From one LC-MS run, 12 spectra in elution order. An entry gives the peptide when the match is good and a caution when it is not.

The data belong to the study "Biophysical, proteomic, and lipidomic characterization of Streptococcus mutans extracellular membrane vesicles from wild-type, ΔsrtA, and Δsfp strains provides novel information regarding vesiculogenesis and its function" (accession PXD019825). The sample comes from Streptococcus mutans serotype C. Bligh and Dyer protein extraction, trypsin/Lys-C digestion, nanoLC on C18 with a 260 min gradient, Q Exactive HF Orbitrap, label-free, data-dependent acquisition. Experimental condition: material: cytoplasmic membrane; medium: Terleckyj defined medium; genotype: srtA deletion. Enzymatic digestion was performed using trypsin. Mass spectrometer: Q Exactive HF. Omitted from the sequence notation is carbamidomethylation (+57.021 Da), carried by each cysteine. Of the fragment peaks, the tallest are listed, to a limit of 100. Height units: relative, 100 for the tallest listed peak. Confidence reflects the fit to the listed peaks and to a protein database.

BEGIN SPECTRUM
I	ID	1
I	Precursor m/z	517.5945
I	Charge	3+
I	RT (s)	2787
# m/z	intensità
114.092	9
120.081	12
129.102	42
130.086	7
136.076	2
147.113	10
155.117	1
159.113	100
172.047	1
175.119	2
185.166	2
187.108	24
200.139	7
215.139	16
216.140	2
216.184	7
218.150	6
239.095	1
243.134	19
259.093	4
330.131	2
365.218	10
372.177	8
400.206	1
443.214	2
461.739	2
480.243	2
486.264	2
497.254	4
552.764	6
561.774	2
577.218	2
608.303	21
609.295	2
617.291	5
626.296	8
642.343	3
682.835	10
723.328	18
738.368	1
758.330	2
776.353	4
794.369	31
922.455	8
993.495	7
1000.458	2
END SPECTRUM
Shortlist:
1) SVLEEAKADGADFAK | firm, 99%
Theoretical neutral mass: 1549.7624 Da | Precursor mass error: -0.5 ppm | Intensity explained: 90% | Stretches of unproven order: S1-V2, G10-A11
Peak identities: y1 147.113, y2 218.150, y3 365.218, y4 480.243, y6 608.303, y7 723.328, y8 794.369, y9 922.455, y9^2+ 461.739, y10 993.495, y10^2+ 497.254, y11^2+ 561.774, y12^2+ 626.296, y13^2+ 682.835, b2 187.108, y1-H2O 129.102, y1-NH3 130.086, y2-H2O 200.139, y8-H2O 776.353, y11-H2O^2+ 552.764, y12-H2O^2+ 617.291, a2 159.113, int LE-CO 215.139, int LE 243.134, int EE 259.093, int EEA 330.131, int LEE 372.177, int LEEA 443.214, imm F 120.081

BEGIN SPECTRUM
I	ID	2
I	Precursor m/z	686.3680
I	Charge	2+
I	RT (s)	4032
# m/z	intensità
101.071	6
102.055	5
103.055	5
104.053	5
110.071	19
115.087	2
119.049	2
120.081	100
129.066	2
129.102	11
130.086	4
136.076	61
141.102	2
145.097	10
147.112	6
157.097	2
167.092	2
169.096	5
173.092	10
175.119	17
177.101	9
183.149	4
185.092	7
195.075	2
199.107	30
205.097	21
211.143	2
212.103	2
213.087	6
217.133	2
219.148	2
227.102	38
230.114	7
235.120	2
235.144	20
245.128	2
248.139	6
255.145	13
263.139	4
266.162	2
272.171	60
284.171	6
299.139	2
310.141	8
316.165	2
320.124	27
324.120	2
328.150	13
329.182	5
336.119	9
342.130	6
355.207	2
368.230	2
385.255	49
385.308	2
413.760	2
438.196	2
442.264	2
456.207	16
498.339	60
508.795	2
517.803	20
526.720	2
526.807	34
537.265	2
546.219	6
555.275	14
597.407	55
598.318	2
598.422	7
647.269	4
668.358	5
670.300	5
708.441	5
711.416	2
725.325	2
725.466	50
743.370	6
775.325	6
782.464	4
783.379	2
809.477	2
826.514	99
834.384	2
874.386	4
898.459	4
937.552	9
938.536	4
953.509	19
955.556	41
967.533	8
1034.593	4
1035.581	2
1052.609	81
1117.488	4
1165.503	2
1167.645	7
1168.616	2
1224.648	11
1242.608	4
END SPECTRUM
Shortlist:
1) FGDPETQVILPR | firm, 99%
Theoretical neutral mass: 1370.7194 Da | Precursor mass error: +1.5 ppm | Intensity explained: 77% | Stretches of unproven order: none
Peak identities: y1 175.119, y2 272.171, y3 385.255, y4 498.339, y5 597.407, y6 725.466, y7 826.514, y7^2+ 413.760, y8 955.556, y9 1052.609, y9^2+ 526.807, y10 1167.645, y11 1224.648, b2 205.097, b3 320.124, b5 546.219, b6 647.269, b7 775.325, b8 874.386, y2-NH3 255.145, y3-NH3 368.230, y6-NH3 708.441, y8-H2O 937.552, y8-NH3 938.536, y9-H2O 1034.593, y9-NH3 1035.581, y9-H2O^2+ 517.803, a2 177.101, int LP-CO 183.149, int DP-CO 185.092, int PE-CO 199.107, int LP 211.143, int TQ-H2O 212.103, int DP 213.087, int PE 227.102, int TQ 230.114, int PET-H2O 310.141, int DPE-H2O 324.120, int PET 328.150, int TQV 329.182, int DPE 342.130, int TQVI 442.264, int PETQ 456.207, int PETQV 555.275, int PETQVI 668.358, imm Q 101.071, imm E 102.055, imm F 120.081

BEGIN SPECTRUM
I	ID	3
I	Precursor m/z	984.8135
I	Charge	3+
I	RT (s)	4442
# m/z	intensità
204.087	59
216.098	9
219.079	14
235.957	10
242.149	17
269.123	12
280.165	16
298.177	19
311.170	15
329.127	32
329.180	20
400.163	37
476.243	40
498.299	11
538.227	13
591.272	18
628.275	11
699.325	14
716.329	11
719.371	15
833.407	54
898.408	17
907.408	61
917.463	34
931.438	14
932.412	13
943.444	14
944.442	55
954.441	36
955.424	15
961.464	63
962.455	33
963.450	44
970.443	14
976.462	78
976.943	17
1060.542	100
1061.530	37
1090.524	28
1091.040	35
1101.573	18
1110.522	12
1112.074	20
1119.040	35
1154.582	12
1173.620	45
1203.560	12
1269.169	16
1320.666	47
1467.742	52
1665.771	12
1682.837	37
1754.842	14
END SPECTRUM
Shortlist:
1) GALSMANAGPNTNASQFFIVQNKDNQSK | firm, 99%
Theoretical neutral mass: 2951.4196 Da | Precursor mass error: -0.3 ppm | Intensity explained: 56% | Stretches of unproven order: G1-L3, M5-N7, P10-A14, S15-Q16, N25-K28
Peak identities: y4 476.243, y5 591.272, y6 719.371, y7 833.407, y8 961.464, y9 1060.542, y10 1173.620, y11 1320.666, y12 1467.742, y14 1682.837, y19^2+ 1090.524, y20^2+ 1119.040, y21^2+ 1154.582, b3 242.149, b4 329.180, b8 716.329, y8-H2O 943.444, y8-NH3 944.442, y17-NH3^2+ 976.462, y20-NH3^2+ 1110.522, b4-H2O 311.170, b7-NH3 628.275, b8-NH3 699.325, int NT 216.098, int SM 219.079, int GPN 269.123

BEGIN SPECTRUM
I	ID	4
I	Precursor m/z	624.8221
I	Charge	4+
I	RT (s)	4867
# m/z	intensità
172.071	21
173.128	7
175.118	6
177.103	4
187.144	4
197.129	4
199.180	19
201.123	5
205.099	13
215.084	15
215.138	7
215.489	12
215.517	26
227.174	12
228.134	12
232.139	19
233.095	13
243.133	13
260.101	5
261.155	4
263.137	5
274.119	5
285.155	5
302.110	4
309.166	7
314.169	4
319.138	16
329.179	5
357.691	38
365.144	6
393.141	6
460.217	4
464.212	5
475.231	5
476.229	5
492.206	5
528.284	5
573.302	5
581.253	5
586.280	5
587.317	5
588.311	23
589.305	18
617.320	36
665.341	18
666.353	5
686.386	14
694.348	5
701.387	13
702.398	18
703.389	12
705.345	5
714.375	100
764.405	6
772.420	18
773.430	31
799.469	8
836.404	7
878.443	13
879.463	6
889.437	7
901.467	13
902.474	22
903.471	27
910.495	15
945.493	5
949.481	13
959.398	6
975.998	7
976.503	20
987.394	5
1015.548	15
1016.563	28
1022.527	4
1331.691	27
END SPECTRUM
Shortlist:
1) NGFGGIGGDYVKPTALANVHAFYK | good, 90%
Theoretical neutral mass: 2495.2597 Da | Precursor mass error: -0.2 ppm | Intensity explained: 14% | Stretches of unproven order: N1-G2, G4-I6, G7-K12, P13-L16, A21-K24
Peak identities: y4 528.284, y5 665.341, y6 764.405, y7 878.443, y8 949.481, y12 1331.691, y12^2+ 666.353, y18^2+ 975.998, b2 172.071, b3 319.138, b3-NH3 302.110

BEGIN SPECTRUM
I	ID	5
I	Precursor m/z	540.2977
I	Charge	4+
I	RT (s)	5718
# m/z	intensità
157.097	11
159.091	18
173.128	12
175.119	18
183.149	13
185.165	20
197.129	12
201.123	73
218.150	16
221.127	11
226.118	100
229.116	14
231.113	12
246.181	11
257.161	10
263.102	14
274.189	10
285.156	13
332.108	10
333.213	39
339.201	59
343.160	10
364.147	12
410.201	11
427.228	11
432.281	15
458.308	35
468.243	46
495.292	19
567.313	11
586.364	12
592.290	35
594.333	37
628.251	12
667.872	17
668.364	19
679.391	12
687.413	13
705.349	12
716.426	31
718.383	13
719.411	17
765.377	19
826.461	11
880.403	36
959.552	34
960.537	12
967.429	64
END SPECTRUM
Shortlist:
1) GVPQIEVTFDIDKNGIVSVK | firm, 99%
Theoretical neutral mass: 2157.1681 Da | Precursor mass error: -3.0 ppm | Intensity explained: 35% | Stretches of unproven order: G1-V2, P3-I5, E6-T8, D10-I11, D12-K13, N14-I16, V19-K20
Peak identities: y2 246.181, y3 333.213, y4 432.281, y7 716.426, y9 959.552, y11^2+ 594.333, y12^2+ 667.872, b2 157.097, b5 495.292, int NGI 285.156, int PQI 339.201, int TFD 364.147, int PQIE 468.243, int PQIEV 567.313, int PQIEVT 668.364

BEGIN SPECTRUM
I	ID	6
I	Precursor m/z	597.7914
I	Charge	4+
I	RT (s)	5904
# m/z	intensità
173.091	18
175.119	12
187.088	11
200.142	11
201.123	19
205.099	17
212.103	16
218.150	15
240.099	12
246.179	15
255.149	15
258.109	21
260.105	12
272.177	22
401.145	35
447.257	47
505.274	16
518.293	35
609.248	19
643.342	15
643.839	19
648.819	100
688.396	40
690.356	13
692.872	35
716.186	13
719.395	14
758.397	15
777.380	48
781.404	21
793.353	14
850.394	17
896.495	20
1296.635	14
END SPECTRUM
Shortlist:
1) MQGFDTLWLPGMDHAGIATQAK | good, 90%
Theoretical neutral mass: 2387.1402 Da | Precursor mass error: -1.6 ppm | Intensity explained: 51% | Stretches of unproven order: M1-Q2, G3-L7, W8-L9, P10-D13, H14-A15, G16-I17, T19-Q20, A21-K22
Peak identities: y2 218.150, y4 447.257, y5 518.293, y7 688.396, y9 896.495, y13 1296.635, y13^2+ 648.819, b2 260.105, b7 793.353, y2-NH3 201.123, int AT 173.091, int PGMD 401.145, int PGMDHA 609.248

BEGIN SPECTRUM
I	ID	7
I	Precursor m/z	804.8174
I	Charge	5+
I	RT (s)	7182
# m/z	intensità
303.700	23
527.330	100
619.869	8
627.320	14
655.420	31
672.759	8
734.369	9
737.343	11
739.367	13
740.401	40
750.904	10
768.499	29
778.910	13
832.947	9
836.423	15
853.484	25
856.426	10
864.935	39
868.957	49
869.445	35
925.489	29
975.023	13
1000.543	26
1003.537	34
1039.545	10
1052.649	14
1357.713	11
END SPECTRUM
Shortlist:
1) QRQDVILFIDEIHEIVGAGSAGDGNM[Oxidation]DAGNILKPALAR | good, 90%
Theoretical neutral mass: 4019.0535 Da | Precursor mass error: -0.7 ppm | Intensity explained: 80% | Stretches of unproven order: Q1-V5, I9-E11, I12-E14, A18-A21, G24-M26, D27-A28, G29-I31, P34-R38
Peak identities: y5 527.330, y6 655.420, y7 768.499, y10 1052.649, y12^2+ 619.869, y15^2+ 778.910, y16^2+ 836.423, y17^2+ 864.935, b5 627.320, b6 740.401, b7 853.484, b8 1000.543, b11 1357.713, b14^2+ 868.957, b15^2+ 925.489, b16^2+ 975.023, b17^2+ 1003.537, y17-NH3^2+ 856.426

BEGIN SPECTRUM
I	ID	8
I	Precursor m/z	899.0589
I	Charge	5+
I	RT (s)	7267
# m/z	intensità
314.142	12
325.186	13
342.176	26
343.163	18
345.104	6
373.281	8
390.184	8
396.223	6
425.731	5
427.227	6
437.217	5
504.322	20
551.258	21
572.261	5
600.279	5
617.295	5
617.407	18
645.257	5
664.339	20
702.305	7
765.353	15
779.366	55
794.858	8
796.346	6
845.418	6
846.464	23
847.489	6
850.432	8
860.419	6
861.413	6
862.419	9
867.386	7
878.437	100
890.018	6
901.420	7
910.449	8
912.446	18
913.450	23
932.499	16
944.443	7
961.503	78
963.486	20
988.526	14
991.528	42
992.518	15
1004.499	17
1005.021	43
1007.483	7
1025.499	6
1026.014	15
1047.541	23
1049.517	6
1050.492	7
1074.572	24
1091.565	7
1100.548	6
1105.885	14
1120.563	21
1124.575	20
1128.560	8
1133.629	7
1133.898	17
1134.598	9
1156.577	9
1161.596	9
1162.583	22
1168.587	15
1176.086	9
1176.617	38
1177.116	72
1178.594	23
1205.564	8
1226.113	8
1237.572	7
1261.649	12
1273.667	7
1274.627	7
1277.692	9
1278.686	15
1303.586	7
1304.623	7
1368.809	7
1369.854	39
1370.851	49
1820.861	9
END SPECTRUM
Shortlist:
1) LGEHNIDVLEGNEQFINAAKIITH[Oxidation]PNFNGNTLDNDIMLIK | tentative, 60%
2) LGEHNIDVLEGNEQFINAAKIITHP[Oxidation]NFNGNTLDNDIMLIK | speculative, 30%
Peak identities, taking the likeliest candidate: y3 373.281, y4 504.322, y5 617.407, y7 846.464, y8 961.503, y9 1074.572, y30^3+ 1124.575, b4 437.217, b5 551.258, b6 664.339, b7 779.366, b7^2+ 390.184, b8 878.437, b9 991.528, b10 1120.563, b8-H2O 860.419, int NID 343.163, int DND 345.104

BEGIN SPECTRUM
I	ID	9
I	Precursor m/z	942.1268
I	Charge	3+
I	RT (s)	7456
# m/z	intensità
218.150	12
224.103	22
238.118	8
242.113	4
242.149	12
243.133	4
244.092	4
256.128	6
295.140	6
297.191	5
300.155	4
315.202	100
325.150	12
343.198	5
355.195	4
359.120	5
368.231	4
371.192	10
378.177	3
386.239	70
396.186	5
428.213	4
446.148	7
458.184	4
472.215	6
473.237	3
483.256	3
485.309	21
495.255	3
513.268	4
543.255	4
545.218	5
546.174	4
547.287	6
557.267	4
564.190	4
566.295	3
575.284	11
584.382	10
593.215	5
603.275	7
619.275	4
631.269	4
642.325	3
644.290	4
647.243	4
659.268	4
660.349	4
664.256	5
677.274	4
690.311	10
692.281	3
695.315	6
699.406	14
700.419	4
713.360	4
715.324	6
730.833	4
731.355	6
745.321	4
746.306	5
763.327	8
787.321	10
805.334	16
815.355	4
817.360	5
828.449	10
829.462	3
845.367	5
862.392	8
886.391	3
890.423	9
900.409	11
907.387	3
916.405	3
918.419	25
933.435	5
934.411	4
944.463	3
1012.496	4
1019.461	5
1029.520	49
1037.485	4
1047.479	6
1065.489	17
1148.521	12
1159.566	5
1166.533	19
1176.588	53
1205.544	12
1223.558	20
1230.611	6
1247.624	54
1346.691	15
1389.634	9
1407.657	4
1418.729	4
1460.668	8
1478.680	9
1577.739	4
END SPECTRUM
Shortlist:
1) AGLEGFDDIFTGPSAVAFSNEDVVAPAK | firm, 99%
Theoretical neutral mass: 2823.3603 Da | Precursor mass error: -0.6 ppm | Intensity explained: 77% | Stretches of unproven order: A1-L3, P13-A15, S19-N20, A27-K28
Peak identities: y2 218.150, y3 315.202, y4 386.239, y5 485.309, y6 584.382, y7 699.406, y8 828.449, y10 1029.520, y11 1176.588, y12 1247.624, y13 1346.691, b3 242.149, b4 371.192, b5 428.213, b6 575.284, b7 690.311, b8 805.334, b9 918.419, b10 1065.489, b11 1166.533, b12 1223.558, b15 1478.680, b16 1577.739, y3-H2O 297.191, y4-H2O 368.231, y10-NH3 1012.496, y11-NH3 1159.566, y12-NH3 1230.611, b6-H2O 557.267, b8-H2O 787.321, b9-H2O 900.409, b10-H2O 1047.479, b11-H2O 1148.521, b12-H2O 1205.544, b14-H2O 1389.634, b15-H2O 1460.668, a4 343.198, a6 547.287, a9 890.423, int GPS-H2O 224.103, int TGP-H2O 238.118, int GPS 242.113, int LE 243.133, int NE 244.092, int TGP 256.128, int GLE 300.155, int PSAV 355.195, int NED 359.120, int SNED 446.148, int NEDV 458.184

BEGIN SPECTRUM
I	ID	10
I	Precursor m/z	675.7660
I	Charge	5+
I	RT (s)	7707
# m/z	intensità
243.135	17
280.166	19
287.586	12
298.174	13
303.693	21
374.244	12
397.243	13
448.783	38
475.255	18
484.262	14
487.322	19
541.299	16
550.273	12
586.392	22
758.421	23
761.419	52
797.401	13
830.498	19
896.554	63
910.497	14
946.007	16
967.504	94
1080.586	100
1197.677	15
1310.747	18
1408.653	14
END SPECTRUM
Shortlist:
1) KVGMTQIFTESGEFIPVTVIEATPNVVLQVK | good, 90%
Theoretical neutral mass: 3373.8207 Da | Precursor mass error: -8.0 ppm | Intensity explained: 56% | Stretches of unproven order: K1-I7, F8-E13, F14-V19, E21-T23, P24-V26, Q29-K31
Peak identities: y3 374.244, y4 487.322, y5 586.392, y8 896.554, y8^2+ 448.783, y11 1197.677, y12 1310.747, b7 758.421, b13 1408.653, b20-H2O^2+ 1080.586, int IE 243.135, int PVT-H2O 280.166, int PVT 298.174, int PVTV 397.243

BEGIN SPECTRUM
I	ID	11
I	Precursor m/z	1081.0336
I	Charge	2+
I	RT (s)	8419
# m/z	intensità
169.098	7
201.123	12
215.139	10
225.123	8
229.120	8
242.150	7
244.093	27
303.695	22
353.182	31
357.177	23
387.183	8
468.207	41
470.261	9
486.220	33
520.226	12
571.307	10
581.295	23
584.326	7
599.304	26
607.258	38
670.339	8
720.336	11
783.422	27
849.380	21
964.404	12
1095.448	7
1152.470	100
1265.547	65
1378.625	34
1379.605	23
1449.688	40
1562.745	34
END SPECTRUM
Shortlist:
1) ELQDIIAILGMDELSDEEK | firm, 99%
Theoretical neutral mass: 2160.0508 Da | Precursor mass error: +0.9 ppm | Intensity explained: 91% | Stretches of unproven order: E1-D4, D16-K19
Peak identities: y4 520.226, y5 607.258, y6 720.336, y7 849.380, y8 964.404, y9 1095.448, y10 1152.470, y11 1265.547, y12 1378.625, y13 1449.688, y14 1562.745, b4 486.220, b5 599.304, b7 783.422, y3-H2O 387.183, b2-H2O 225.123, b3-H2O 353.182, b4-H2O 468.207, b5-H2O 581.295, a2 215.139, a5 571.307, int LS 201.123, int DI 229.120, int LQ 242.150, int QD 244.093, int LQD 357.177, int LQDI 470.261

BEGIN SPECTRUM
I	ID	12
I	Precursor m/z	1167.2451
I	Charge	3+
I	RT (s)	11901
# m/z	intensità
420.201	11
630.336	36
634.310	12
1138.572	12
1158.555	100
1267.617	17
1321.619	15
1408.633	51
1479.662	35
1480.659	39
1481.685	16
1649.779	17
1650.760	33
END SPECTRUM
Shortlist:
1) DGREPLDLLEELEEVLGIASYPMNWPIGMGR | good, 90%
Theoretical neutral mass: 3498.7163 Da | Precursor mass error: -0.8 ppm | Intensity explained: 88% | Stretches of unproven order: D1-E10, L12-L16, G17-I18, P22-W25, P26-I27, G28-R31
Peak identities: y4 420.201, y6 630.336, y10 1158.555, y11 1321.619, y12 1408.633, y13 1479.662, y15 1649.779, b10 1138.572, b11 1267.617, b11^2+ 634.310, y13 isotope 1480.659